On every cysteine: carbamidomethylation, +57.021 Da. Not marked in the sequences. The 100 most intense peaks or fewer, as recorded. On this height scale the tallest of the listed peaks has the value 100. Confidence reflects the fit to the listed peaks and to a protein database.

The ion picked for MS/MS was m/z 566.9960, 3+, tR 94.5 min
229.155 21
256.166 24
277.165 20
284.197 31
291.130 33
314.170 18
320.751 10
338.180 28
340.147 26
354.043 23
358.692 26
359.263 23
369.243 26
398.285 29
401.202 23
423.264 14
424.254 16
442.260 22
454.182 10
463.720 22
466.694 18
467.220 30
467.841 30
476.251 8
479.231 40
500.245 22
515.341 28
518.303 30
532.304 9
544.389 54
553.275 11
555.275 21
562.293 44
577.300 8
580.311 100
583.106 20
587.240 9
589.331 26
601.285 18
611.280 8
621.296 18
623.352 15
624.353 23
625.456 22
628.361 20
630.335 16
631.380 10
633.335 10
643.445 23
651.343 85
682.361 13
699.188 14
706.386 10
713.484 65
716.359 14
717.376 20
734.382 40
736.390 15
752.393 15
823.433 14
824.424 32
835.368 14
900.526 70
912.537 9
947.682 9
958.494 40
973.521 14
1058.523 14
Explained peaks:
y3: 359.263
y7: 713.484
b3: 338.180
b5: 580.311
b6: 651.343
b7: 752.393
b8: 823.433
y2-NH3: 229.155
b5-H2O: 562.293
b6-H2O: 633.335
b7-H2O: 734.382
a6: 623.352
int(AVL): 284.197
int(LEA): 314.170
int(SLEA): 401.202
Plausible peptides: {"HISLEATAYAVLALVK": "90%"}
Modified residues: none | Elemental formula: C79H131N19O22 | Mass error: -3.2 ppm | Explained intensity: 32% | Cleavages seen: 7 of 15 | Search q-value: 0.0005 | Protein match: Complement C3-like (LOC113097363, A0A6P6PBH0) | Position in protein: 1208-1223 | Order taken from the database: H1-S3, L4-E5, A10-A13, L14-K16

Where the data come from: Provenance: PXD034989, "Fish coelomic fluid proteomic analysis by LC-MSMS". Digestion: trypsin. Spectra were acquired on timsTOF Pro.